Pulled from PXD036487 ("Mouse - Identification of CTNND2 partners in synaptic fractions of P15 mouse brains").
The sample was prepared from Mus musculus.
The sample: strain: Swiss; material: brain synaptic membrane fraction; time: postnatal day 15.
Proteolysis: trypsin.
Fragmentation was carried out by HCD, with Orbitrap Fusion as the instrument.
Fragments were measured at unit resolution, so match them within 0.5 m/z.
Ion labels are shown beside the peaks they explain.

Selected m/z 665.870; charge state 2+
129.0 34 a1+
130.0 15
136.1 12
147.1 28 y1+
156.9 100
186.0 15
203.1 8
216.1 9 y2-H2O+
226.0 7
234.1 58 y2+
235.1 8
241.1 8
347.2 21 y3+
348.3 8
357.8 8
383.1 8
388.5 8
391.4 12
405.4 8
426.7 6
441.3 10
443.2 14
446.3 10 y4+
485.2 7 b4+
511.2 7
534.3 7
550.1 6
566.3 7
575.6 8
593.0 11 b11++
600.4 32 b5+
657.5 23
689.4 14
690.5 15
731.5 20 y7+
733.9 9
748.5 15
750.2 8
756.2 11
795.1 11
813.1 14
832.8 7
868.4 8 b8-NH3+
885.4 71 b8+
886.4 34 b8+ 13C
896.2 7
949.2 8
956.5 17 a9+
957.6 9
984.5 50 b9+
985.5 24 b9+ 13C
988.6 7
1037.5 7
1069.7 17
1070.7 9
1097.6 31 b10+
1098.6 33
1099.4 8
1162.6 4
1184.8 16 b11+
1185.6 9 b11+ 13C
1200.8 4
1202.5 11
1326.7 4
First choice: RNTLDVGEVLSK, confident
Modifications: none; Formula: C56H99N17O20; Share of listed intensity explained: 48%; Backbone bonds with an ion: 6 of 11; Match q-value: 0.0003; Observed mass: 1329.725 Da; Order not shown by the fragments: R1-L4, V6-E8